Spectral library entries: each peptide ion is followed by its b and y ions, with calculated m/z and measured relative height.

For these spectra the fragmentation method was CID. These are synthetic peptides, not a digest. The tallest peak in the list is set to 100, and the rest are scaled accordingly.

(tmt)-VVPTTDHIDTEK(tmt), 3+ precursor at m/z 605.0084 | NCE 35
329.2386 = 3 (b1+);
376.2757 = 18 (y1+);
428.3070 = 7 (b2+);
486.2716 = 21 (y6++);
490.2741 = 100 (b7++);
505.3183 = 10 (y2+);
525.3598 = 1 (b3+);
543.7851 = 2 (y7++);
546.8162 = 44 (b8++);
594.3089 = 2 (y8++);
626.4075 = 2 (b4+);
654.8535 = 6 (b10++);
693.3591 = 5 (y10++);
719.3748 = 5 (b11++);
721.3929 = 79 (y4+);
727.4551 = 3 (b5+);
742.8933 = 3 (y11++);
834.4770 = 23 (y5+);
842.4821 = 36 (b6+);
979.5410 = 3 (b7+)

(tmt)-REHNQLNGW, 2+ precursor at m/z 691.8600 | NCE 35
205.0972 = 1 (y1+);
262.1186 = 2 (y2+);
376.1616 = 4 (y3+);
383.7115 = 11 (b4++);
386.2713 = 19 (b1+);
434.7067 = 4 (y7++);
447.7408 = 48 (b5++);
489.2456 = 5 (y4+);
499.2279 = 3 (y8++);
504.2828 = 40 (b6++);
515.3139 = 14 (b2+);
561.3043 = 61 (b7++);
589.8150 = 100 (b8++);
617.3042 = 7 (y5+);
652.3728 = 33 (b3+);
731.3471 = 4 (y6+);
766.4158 = 12 (b4+);
868.4060 = 14 (y7+);
894.4743 = 9 (b5+);
997.4486 = 3 (y8+);
1007.5584 = 10 (b6+);
1121.6013 = 2 (b7+);
1178.6228 = 1 (b8+)

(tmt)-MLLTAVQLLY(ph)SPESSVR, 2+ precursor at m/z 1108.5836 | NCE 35
361.2194 = 14 (y3+);
448.2514 = 20 (y4+);
474.2948 = 28 (b2+);
502.7079 = 3 (y8++);
559.2499 = 9 (y9++);
577.2940 = 3 (y5+);
587.3788 = 36 (b3+);
615.7919 = 4 (y10++);
674.3468 = 33 (y6+);
679.8212 = 3 (y11++);
688.4265 = 31 (b4+);
729.3554 = 16 (y12++);
759.4636 = 45 (b5+);
761.3788 = 49 (y7+);
815.3978 = 11 (y14++);
858.5320 = 62 (b6+);
928.4819 = 15 (y16++);
986.5906 = 100 (b7+);
1004.4084 = 64 (y8+);
1099.6747 = 54 (b8+);
1117.4926 = 22 (y9+);
1212.7588 = 56 (b9+);
1230.5765 = 48 (y10+);
1358.6351 = 8 (y11+);
1455.7885 = 29 (b10+);
1457.7036 = 31 (y12+);
1528.7407 = 23 (y13+);
1542.8204 = 9 (b11+);
1629.7883 = 29 (y14+);
1639.8732 = 2 (b12+);
1742.8724 = 12 (y15+);
1768.9158 = 8 (b13+);
1855.9565 = 11 (y16+);
1942.9799 = 4 (b15+)

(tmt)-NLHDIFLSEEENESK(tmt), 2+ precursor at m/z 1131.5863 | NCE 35
344.2131 = 10 (b1+);
376.2757 = 10 (y1+);
457.2972 = 13 (b2+);
463.3078 = 19 (y2+);
547.2642 = 2 (y7++);
585.3295 = 1 (b8++);
590.7802 = 2 (y8++);
592.3503 = 3 (y3+);
594.3561 = 17 (b3+);
706.3933 = 14 (y4+);
709.3831 = 100 (b4+);
778.8933 = 3 (b11++);
822.4671 = 35 (b5+);
834.9119 = 2 (y12++);
835.4359 = 15 (y5+);
903.4414 = 2 (y13++);
959.9834 = 4 (y14++);
964.4785 = 23 (y6+);
969.5355 = 35 (b6+);
1082.6196 = 37 (b7+);
1093.5211 = 17 (y7+);
1169.6516 = 3 (b8+);
1180.5531 = 43 (y8+);
1293.6372 = 27 (y9+);
1298.6942 = 9 (b9+);
1427.7368 = 6 (b10+);
1440.7056 = 44 (y10+);
1553.7897 = 49 (y11+);
1556.7794 = 8 (b11+);
1668.8165 = 19 (y12+);
1670.8224 = 4 (b12+);
1799.8649 = 8 (b13+);
1805.8755 = 14 (y13+);
1886.8970 = 4 (b14+);
1918.9596 = 3 (y14+)

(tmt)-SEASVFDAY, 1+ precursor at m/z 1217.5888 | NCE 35
446.2448 = 6 (b2+);
517.2819 = 7 (b3+);
604.3140 = 15 (b4+);
703.3824 = 20 (b5+);
850.4508 = 17 (b6+);
965.4777 = 100 (b7+);
1036.5149 = 37 (b8+)

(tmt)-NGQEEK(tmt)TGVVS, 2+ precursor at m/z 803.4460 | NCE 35
344.2131 = 4 (b1+);
401.2346 = 2 (b2+);
529.2932 = 4 (b3+);
572.8218 = 10 (b6++);
623.3456 = 10 (b7++);
631.8431 = 1 (y10++);
651.8563 = 34 (b8++);
658.3358 = 9 (b4+);
701.3906 = 96 (b9++);
750.9247 = 100 (b10++);
787.3784 = 9 (b5+);
819.5137 = 6 (y6+);
948.5563 = 5 (y7+);
1077.5989 = 3 (y8+);
1205.6575 = 1 (y9+);
1262.6790 = 4 (y10+)

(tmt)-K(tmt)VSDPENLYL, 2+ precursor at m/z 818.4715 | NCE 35
295.1652 = 1 (y2+);
557.8290 = 9 (b6++);
587.4281 = 4 (b1+);
614.8505 = 47 (b7++);
671.3926 = 100 (b8++);
686.4965 = 3 (b2+);
748.3876 = 18 (y6+);
752.9242 = 47 (b9++);
773.5286 = 2 (b3+);
888.5555 = 55 (b4+);
1114.6509 = 3 (b6+);
1228.6937 = 2 (b7+);
1341.7778 = 2 (b8+)

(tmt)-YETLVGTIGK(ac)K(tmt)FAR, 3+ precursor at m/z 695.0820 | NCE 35
246.1561 = 2 (y2+);
375.7448 = 11 (y4++);
393.2245 = 20 (y3+);
460.7976 = 4 (y5++);
489.3083 = 18 (y6++);
522.2761 = 33 (b2+);
545.8503 = 12 (y7++);
596.3742 = 10 (y8++);
623.3238 = 20 (b3+);
624.8849 = 24 (y9++);
667.3819 = 20 (b10++);
674.4191 = 47 (y10++);
730.9612 = 25 (y11++);
736.4079 = 46 (b4+);
750.4824 = 9 (y4+);
781.4850 = 72 (y12++);
835.4763 = 36 (b5+);
846.0063 = 100 (y13++);
892.4977 = 11 (b6+);
919.5450 = 31 (b12++);
920.5879 = 14 (y5+);
955.0636 = 72 (b13++);
977.6094 = 40 (y6+);
993.5454 = 17 (b7+);
1090.6935 = 13 (y7+);
1106.6295 = 3 (b8+);
1163.6510 = 5 (b9+);
1191.7411 = 6 (y8+);
1248.7626 = 19 (y9+);
1333.7565 = 2 (b10+);
1347.8309 = 7 (y10+)

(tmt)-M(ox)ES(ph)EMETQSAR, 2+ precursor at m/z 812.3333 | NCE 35
246.1561 = 12 (y2+);
281.6508 = 1 (y5++);
333.1881 = 17 (y3+);
346.1721 = 1 (y6++);
377.2056 = 15 (b1+);
461.2467 = 23 (y4+);
476.2137 = 8 (y8++);
506.2482 = 26 (b2+);
559.7128 = 63 (y9++);
562.2944 = 100 (y5+);
624.2341 = 25 (y10++);
673.2466 = 17 (b3+);
691.3369 = 41 (y6+);
802.2891 = 4 (b4+);
822.3774 = 28 (y7+);
933.3297 = 26 (b5+);
951.4200 = 38 (y8+);
1062.3722 = 42 (b6+);
1118.4183 = 10 (y9+);
1247.4609 = 6 (y10+);
1291.4785 = 6 (b8+);
1378.5105 = 9 (b9+);
1449.5476 = 10 (b10+)

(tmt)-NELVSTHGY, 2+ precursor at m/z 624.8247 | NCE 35
239.1026 = 4 (y2+);
344.2131 = 2 (b1+);
376.1616 = 24 (y3+);
473.2557 = 11 (b2+);
477.2092 = 8 (y4+);
505.7770 = 49 (b7++);
534.2878 = 100 (b8++);
564.2413 = 18 (y5+);
586.3398 = 14 (b3+);
663.3097 = 3 (y6+);
685.4082 = 35 (b4+);
772.4402 = 19 (b5+);
776.3937 = 4 (y7+);
873.4879 = 56 (b6+);
905.4363 = 2 (y8+);
1010.5468 = 2 (b7+)

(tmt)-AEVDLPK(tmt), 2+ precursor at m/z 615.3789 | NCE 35
301.2073 = 7 (b1+);
376.2757 = 23 (y1+);
430.2499 = 22 (b2+);
473.3285 = 46 (y2+);
529.3184 = 10 (b3+);
586.4125 = 69 (y3+);
644.3453 = 100 (b4+);
701.4395 = 12 (y4+);
757.4293 = 25 (b5+);
800.5079 = 12 (y5+);
854.4821 = 1 (b6+);
929.5505 = 9 (y6+)